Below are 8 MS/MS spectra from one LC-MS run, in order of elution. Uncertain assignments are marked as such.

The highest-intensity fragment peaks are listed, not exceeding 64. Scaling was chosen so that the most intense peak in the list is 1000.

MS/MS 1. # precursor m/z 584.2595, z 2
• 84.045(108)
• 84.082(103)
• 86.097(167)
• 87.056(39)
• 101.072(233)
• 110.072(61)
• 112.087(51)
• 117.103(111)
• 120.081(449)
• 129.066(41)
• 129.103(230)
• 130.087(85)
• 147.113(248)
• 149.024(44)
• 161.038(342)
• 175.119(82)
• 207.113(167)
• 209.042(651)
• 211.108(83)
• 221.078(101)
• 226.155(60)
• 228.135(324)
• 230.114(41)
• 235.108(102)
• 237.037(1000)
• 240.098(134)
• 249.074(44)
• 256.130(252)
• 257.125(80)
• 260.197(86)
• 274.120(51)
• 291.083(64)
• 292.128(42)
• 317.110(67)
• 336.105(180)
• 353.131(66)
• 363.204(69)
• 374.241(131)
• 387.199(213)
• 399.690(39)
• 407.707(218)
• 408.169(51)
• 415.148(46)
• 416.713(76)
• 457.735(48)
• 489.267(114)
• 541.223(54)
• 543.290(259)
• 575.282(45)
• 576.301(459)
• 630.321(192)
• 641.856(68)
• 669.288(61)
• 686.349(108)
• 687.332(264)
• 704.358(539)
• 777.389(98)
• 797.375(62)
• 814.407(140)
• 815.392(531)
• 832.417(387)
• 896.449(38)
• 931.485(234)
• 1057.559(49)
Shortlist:
1. SC[Methylthio]VQQSDNLK	0.99
Chemical formula: C45H78N14O18S2
Error: -1.3 ppm
Taxon: Homo sapiens
Marked peaks: {"immonium Q-NH3": 84.05, "immonium K-NH3": 84.08, "immonium L/I": 86.10, "immonium N": 87.06, "immonium Q": 101.07, "y1-H2O": 129.10, "y1-NH3": 130.09, "y1": 147.11, "a2": 209.04, "C[Methylthio]V-CO internal": 221.08, "VQ internal": 228.14, "b2": 237.04, "C[Methylthio]V internal": 249.07, "QQ internal": 257.13, "y2": 260.20, "SDN internal": 317.11, "b3": 336.11, "y3": 374.24, "y7-H2O^2+": 407.71, "y7^2+": 416.71, "y8-NH3^2+": 457.74, "y4": 489.27, "y5": 576.30, "y6-H2O": 686.35, "y6-NH3": 687.33, "y6": 704.36, "y7-H2O": 814.41, "y7-NH3": 815.39, "y7": 832.42, "y8": 931.49}

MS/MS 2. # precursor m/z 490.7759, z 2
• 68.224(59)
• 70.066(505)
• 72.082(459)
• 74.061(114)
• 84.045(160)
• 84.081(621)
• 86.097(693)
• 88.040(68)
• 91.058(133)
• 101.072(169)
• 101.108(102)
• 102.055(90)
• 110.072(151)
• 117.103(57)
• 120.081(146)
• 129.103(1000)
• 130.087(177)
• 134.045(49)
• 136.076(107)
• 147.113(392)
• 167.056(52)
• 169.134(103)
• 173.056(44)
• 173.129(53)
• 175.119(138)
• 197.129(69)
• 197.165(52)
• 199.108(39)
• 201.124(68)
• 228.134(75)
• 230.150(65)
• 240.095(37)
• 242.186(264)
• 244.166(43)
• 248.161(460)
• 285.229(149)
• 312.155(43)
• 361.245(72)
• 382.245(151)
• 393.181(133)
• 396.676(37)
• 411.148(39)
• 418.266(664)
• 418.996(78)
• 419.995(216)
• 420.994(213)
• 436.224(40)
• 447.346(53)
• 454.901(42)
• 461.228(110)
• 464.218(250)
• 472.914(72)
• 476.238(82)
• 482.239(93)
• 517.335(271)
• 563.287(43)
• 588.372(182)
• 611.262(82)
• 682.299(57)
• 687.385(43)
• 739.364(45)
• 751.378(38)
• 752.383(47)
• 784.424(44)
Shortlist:
1. KIC[Trioxidation]AVGITK	0.90
Chemical formula: C41H77N11O14S
Error: +0.0 ppm
Taxon: Homo sapiens
Marked peaks: {"immonium V": 72.08, "immonium T": 74.06, "immonium K-NH3": 84.08, "immonium L/I": 86.10, "a1": 101.11, "y1-H2O": 129.10, "y1-NH3": 130.09, "y1": 147.11, "y4-NH3^2+": 201.12, "AVG internal": 228.13, "y2-H2O": 230.15, "b2": 242.19, "y2": 248.16, "y3": 361.25, "b3": 393.18, "y4": 418.27, "a4": 436.22, "b4": 464.22, "y5": 517.34, "b5": 563.29, "y6": 588.37, "y7": 739.36}

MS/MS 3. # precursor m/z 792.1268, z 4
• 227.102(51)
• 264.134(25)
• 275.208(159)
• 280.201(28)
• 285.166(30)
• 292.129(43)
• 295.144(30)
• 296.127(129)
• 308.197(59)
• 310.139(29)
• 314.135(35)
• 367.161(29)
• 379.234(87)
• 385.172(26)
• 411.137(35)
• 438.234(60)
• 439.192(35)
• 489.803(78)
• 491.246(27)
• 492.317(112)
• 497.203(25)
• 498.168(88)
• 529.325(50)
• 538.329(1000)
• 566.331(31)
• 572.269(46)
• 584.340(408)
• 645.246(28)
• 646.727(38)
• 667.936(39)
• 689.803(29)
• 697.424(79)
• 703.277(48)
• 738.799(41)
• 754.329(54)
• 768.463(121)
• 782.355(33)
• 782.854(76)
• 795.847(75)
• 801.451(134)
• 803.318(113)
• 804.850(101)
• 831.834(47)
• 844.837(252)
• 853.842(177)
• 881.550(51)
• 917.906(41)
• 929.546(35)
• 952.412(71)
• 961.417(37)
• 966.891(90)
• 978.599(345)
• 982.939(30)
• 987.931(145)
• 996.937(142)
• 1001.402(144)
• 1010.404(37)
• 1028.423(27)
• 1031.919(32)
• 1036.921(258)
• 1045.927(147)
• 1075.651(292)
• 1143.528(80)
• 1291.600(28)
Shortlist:
1. RQHS[Phospho]AC[Methylthio]ASTSHIAETPESAPPIALPPDKK	0.35
2. RQHSAC[Methylthio]ASTS[Phospho]HIAETPESAPPIALPPDKK	0.30
3. RQHSAC[Methylthio]AS[Phospho]TSHIAETPESAPPIALPPDKK	0.25
The peaks do not settle the modification site.
Taxon: Homo sapiens
Marked peaks, taking the likeliest candidate: {"PE internal": 227.10, "y2": 275.21, "b2": 285.17, "PES-H2O internal": 296.13, "PPI internal": 308.20, "PPD internal": 310.14, "PES internal": 314.14, "APPI internal": 379.23, "PESA internal": 385.17, "PPDK internal": 438.23, "y9^2+": 489.80, "b4-H3PO4": 491.25, "PPIAL internal": 492.32, "y10-H2O^2+": 529.33, "y10^2+": 538.33, "y5-H2O": 566.33, "y5": 584.34, "b13-H3PO4^2+": 689.80, "y6": 697.42, "b12^2+": 703.28, "b13^2+": 738.80, "b14-H3PO4^2+": 754.33, "y7": 768.46, "b14^2+": 803.32, "b15-H3PO4^2+": 804.85, "b15-H2O^2+": 844.84, "b15^2+": 853.84, "y8": 881.55, "b17-H3PO4^2+": 917.91, "b18-H3PO4^2+": 961.42, "b17^2+": 966.89, "y9": 978.60, "b19-H3PO4^2+": 996.94, "b18-H2O^2+": 1001.40, "b18^2+": 1010.40, "b19-H2O^2+": 1036.92, "b19^2+": 1045.93, "y10": 1075.65}

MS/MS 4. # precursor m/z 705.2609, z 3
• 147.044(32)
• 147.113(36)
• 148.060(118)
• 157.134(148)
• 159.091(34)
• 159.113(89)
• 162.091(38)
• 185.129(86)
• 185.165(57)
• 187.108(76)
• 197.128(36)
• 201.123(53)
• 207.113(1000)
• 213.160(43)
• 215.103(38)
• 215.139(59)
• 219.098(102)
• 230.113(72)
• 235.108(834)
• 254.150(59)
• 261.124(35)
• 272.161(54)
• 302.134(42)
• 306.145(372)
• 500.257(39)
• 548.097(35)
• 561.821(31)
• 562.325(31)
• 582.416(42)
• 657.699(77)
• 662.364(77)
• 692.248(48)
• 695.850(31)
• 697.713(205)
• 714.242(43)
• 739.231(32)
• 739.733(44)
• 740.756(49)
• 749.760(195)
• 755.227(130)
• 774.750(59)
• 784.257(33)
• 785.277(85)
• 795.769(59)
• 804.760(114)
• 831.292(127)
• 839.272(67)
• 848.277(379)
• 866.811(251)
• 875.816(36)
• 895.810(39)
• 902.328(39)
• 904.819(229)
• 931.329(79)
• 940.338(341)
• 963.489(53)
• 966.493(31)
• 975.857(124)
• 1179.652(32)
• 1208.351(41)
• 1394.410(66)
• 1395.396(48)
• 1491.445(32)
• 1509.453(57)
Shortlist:
1. YAALSVDGEDENEGEDYAE with a calcium ion in place of two protons (+37.947 Da) (unlocalised)	0.40
2. other	0.60
Marked peaks: {"y1": 148.06, "a2": 207.11, "y2": 219.10, "b2": 235.11, "ALS-H2O internal": 254.15, "ALS internal": 272.16, "SVD internal": 302.13, "b3": 306.15, "y10": 1208.35, "y12": 1394.41, "y13-H2O": 1491.45, "y13": 1509.45}

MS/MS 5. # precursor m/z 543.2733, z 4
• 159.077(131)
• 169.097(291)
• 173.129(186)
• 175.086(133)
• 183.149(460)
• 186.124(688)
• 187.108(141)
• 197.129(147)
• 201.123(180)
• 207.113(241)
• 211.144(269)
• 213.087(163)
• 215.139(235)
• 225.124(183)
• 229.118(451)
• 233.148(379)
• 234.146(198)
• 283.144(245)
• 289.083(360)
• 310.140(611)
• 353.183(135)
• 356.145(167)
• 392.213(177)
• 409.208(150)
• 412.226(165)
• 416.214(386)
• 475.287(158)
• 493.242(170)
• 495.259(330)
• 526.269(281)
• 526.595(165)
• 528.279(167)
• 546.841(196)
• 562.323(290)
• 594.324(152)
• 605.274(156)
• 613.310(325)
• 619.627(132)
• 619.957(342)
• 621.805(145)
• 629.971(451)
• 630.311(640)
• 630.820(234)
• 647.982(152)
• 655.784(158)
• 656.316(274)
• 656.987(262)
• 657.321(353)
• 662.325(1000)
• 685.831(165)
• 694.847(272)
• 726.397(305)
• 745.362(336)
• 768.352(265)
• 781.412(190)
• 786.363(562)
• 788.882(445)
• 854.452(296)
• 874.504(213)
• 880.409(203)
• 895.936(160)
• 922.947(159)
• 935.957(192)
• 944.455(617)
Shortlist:
1. GKPPDVSTEAFLTNLSIQSK with a calcium ion in place of two protons (+37.947 Da) (unlocalised)	0.90
Taxon: Homo sapiens
Marked peaks: {"b2-NH3": 169.10, "b2": 186.12, "y2": 234.15, "PPD internal": 310.14, "PPDV internal": 409.21, "TNLS internal": 416.21, "y4": 475.29, "b5": 495.26, "y5": 562.32, "b6": 594.32, "y12-H2O^2+": 685.83, "y12^2+": 694.85, "y13^2+": 745.36, "y14^2+": 788.88, "y16^2+": 895.94, "y17-NH3^2+": 935.96, "y17^2+": 944.46}

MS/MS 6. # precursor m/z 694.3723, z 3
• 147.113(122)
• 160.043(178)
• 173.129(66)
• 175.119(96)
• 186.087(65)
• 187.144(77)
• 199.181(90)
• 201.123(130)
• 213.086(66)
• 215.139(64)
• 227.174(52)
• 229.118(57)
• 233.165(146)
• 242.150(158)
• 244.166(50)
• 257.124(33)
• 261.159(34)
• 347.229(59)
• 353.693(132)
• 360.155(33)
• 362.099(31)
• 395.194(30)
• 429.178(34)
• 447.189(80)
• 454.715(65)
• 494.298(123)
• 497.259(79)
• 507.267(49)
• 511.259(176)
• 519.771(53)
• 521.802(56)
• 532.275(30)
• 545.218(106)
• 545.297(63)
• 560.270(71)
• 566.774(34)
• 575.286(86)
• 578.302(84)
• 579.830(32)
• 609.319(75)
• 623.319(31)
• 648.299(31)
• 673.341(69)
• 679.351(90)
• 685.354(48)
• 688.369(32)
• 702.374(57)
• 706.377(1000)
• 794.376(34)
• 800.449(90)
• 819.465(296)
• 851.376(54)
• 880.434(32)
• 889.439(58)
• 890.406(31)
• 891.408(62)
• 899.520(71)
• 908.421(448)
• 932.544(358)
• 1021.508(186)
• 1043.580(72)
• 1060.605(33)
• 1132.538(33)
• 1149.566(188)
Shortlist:
1. ANALHATN[Deamidated]NLQIIPDFSLK	0.80
2. ANALHATNN[Deamidated]LQIIPDFSLK	0.15
The peaks do not settle the modification site.
Taxon: Homo sapiens
Marked peaks, taking the likeliest candidate: {"y1": 147.11, "SL-CO internal": 173.13, "b2": 186.09, "II-CO internal": 199.18, "SL internal": 201.12, "PD internal": 213.09, "II internal": 227.17, "LQ internal": 242.15, "b3": 257.12, "y3": 347.23, "y6^2+": 353.69, "PDF internal": 360.16, "PDFS internal": 447.19, "b9^2+": 454.72, "y4": 494.30, "b5": 507.27, "b10^2+": 511.26, "y9-H2O^2+": 521.80, "PDFSL internal": 560.27, "b11-NH3^2+": 566.77, "b11^2+": 575.29, "b6": 578.30, "y5": 609.32, "b12-NH3^2+": 623.32, "b7": 679.35, "b13^2+": 688.37, "y6": 706.38, "b8": 794.38, "y7": 819.47, "b9-H2O": 890.41, "b9": 908.42, "y8": 932.54, "b10": 1021.51, "y9-NH3": 1043.58, "y9": 1060.61, "b11-NH3": 1132.54, "b11": 1149.57}

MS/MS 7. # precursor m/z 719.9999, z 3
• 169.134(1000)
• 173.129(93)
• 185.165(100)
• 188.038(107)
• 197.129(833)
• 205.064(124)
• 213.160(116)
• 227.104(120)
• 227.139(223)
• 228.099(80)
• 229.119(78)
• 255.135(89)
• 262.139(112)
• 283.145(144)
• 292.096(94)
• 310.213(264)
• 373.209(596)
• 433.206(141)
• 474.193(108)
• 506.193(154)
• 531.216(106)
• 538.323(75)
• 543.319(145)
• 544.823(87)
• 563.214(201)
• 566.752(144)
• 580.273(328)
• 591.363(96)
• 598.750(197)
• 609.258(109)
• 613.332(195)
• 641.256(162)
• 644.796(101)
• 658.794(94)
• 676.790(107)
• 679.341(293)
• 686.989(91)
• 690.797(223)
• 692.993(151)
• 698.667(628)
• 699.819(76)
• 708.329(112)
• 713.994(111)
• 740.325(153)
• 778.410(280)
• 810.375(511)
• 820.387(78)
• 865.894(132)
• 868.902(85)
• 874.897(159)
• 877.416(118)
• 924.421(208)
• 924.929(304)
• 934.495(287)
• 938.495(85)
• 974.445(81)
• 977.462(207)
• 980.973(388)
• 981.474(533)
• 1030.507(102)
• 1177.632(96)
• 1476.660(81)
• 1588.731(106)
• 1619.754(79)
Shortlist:
1. GM[Oxidation]SLNLEPDNVGVVVFGNDK with a potassium ion in place of a proton (+37.956 Da) (unlocalised)	0.90
Taxon: Homo sapiens
Marked peaks: {"b2": 205.06, "b3-CH4SO": 228.10, "y2": 262.14, "b3": 292.10, "y4": 433.21, "y5": 580.27, "y6": 679.34, "precursor-CH4SO^3+": 698.67, "precursor-H2O^3+": 713.99, "y7": 778.41, "y15^2+": 820.39, "y16-NH3^2+": 868.90, "y16^2+": 877.42, "y9": 934.50, "y18^2+": 977.46}

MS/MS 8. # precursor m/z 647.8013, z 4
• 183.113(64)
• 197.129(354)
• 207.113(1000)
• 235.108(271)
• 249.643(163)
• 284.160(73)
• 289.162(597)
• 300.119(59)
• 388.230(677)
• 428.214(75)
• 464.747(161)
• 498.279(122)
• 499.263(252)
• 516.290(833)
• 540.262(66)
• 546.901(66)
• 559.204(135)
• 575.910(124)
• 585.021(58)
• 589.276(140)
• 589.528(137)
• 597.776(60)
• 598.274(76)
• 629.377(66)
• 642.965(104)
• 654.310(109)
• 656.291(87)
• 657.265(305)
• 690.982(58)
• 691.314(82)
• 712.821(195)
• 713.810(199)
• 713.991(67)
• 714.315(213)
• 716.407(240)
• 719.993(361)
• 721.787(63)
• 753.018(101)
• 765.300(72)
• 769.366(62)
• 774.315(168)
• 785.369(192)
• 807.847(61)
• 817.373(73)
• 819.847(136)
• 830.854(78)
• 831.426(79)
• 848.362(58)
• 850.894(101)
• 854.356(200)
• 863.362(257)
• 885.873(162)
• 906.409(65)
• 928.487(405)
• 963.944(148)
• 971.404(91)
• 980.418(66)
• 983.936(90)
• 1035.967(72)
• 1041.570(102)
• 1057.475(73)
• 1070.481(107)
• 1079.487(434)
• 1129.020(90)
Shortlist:
1. AYPVSGSPEYLTEDLPDSIQVGGR plus a calcium ion in place of two protons (+37.947 Da), site not determined	0.90
Taxon: Homo sapiens
Marked peaks: {"PV internal": 197.13, "a2": 207.11, "b2": 235.11, "PVS internal": 284.16, "y3": 289.16, "PDS internal": 300.12, "y4": 388.23, "PVSGS internal": 428.21, "y9^2+": 464.75, "y5-NH3": 499.26, "y5": 516.29, "y22^4+": 589.28, "y22^4+ isotope": 589.53, "y11^2+": 597.78, "y11^2+ isotope": 598.27, "y6": 629.38, "y13^2+": 712.82, "y7": 716.41, "y14^2+": 769.37, "y8": 831.43, "y15^2+": 850.89, "y16-H2O^2+": 906.41, "y9": 928.49, "y17^2+": 963.94, "y19^2+": 1035.97, "y10": 1041.57, "y20-H2O^2+": 1070.48, "y20^2+": 1079.49, "y21^2+": 1129.02}

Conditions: Origin (species): Homo sapiens. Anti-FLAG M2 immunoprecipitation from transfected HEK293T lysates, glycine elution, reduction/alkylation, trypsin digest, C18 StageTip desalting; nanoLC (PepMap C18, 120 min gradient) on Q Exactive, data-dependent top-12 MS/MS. Sample details: strain: HEK293T; material: cells (anti-FLAG immunoprecipitate); time: 48 h after transfection. Digestion was done with trypsin. MS/MS on Q Exactive, fragmentation by HCD.